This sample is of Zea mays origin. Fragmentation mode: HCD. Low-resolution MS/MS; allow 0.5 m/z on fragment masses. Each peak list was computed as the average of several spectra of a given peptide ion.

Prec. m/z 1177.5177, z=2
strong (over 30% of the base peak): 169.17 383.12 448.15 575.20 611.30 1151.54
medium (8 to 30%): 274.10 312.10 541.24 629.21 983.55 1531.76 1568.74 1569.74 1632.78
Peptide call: ESDWGFTSFM[+15.9949]PLSELYDASR
Confidence: very likely, 90%
PTMs: oxidation on M10
Explained intensity: 35%
Bonds covered: 5 of 19
Peak assignments:
y4+ 448.15
b5+ 575.20
y5+ 611.30
y13+ 1531.76
y14+ 1632.78